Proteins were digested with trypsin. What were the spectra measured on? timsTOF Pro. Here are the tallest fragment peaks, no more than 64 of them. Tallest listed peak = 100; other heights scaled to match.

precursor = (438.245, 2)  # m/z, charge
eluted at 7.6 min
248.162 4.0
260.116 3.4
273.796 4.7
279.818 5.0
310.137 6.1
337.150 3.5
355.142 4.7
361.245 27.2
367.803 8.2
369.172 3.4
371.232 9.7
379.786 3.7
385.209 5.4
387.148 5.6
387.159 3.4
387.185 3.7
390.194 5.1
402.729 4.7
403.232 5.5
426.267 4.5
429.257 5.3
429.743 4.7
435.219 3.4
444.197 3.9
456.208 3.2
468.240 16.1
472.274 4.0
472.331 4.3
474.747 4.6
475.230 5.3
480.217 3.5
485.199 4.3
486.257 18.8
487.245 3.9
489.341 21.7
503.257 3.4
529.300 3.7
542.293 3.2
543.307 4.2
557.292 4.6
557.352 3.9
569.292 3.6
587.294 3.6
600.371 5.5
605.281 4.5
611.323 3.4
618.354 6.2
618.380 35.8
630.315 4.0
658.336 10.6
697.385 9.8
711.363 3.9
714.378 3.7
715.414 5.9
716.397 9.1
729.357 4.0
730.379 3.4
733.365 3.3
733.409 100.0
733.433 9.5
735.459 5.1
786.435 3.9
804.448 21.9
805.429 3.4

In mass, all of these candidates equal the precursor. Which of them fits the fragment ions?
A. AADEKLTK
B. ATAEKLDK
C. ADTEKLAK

Choose A, AADEKLTK. Totals of matched b and y ions: 8 for A, 2 for B and 3 for C.

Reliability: 99%
Fragment annotation: 248.162 is y(2); 361.245 is y(3); 489.341 is y(4); 618.380 is y(5); 733.409 is y(6); 804.448 is y(7); 402.729 is y(7)²⁺; 387.148 is b(4); 600.371 is y(5)-H2O; 786.435 is y(7)-H2O; 711.363 is b(7)-H2O; 371.232 is internal EKL; 472.274 is internal EKLT; 486.257 is internal DEKL